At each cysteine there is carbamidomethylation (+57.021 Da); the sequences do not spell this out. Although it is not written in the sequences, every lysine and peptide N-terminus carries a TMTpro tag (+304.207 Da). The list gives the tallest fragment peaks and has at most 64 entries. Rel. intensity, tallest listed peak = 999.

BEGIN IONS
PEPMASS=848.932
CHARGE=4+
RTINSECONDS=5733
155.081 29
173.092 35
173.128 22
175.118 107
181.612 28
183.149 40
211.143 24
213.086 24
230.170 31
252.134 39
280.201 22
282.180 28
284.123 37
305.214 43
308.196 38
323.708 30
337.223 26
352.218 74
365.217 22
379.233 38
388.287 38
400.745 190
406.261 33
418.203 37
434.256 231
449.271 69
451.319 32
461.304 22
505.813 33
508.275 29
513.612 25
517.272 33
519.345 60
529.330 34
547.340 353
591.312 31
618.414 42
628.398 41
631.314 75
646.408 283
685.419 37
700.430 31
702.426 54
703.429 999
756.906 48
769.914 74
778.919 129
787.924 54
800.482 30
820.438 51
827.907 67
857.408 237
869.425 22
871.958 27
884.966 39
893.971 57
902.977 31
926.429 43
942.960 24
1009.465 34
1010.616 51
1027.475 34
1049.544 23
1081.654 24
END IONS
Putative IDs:
  ELVGPPLAETVFT[Phospho]PKTS[Phospho]PENVQDR (prob. 95%)
Modifications: phosphorylation on T13 and phosphorylation on S17 | Molecular formula: C132[13C]14H238N32[15N]4O51P2 | Calculated monoisotopic mass: 3391.6963 Da | Share of listed intensity explained: 72% | Protein's organism: Homo sapiens | Precursor neutral mass: 3391.699 Da | Order not shown by the fragments: P6-L7, E9-T13, P14-S17, P18-E19, Q22-D23
Fragment annotation: b4 = 703.43, b2 = 547.34, b3 = 646.41, y7 = 857.41, b1 = 434.26, y11-H3PO4++ = 778.92, y1 = 175.12, y5 = 631.31, y11++ = 827.91, a2 = 519.35, b7 = 1010.62, y8-H3PO4 = 926.43, tag ion = 305.21, a3 = 618.41, b3-H2O = 628.40, internal PL-CO = 183.15, internal GPP = 252.13, internal PPL = 308.20, internal PPLA = 379.23, y3 = 418.20, b4-H2O = 685.42, y9-H3PO4 = 1027.48, b2-H2O = 529.33, y4 = 517.27, a1 = 406.26, b5 = 800.48, internal PPLAE = 508.28, internal GP = 155.08, internal PLA = 282.18, internal PL = 211.14, y13-H3PO4++ = 942.96, b8 = 1081.65, internal GPPL = 365.22, y12-H3PO4++ = 869.43

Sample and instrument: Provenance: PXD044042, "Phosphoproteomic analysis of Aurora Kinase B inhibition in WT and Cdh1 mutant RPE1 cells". Sample source (organism): Homo sapiens. Urea lysis, reduction/alkylation, LysC/trypsin digestion, TMT16 labelling, pooling, Fe-NTA phosphopeptide enrichment, StageTip desalting; hrMS2 on Orbitrap Eclipse (flow-through fractionated by basic reverse phase for RTS-SPS-MS3). Recorded for this sample: strain: RPE1; material: cells; tmt mix: wild type and Cdh1 mutant, barasertib and untreated. Protein cleavage by trypsin. MS2 spectra: HCD, acquired on Orbitrap Eclipse.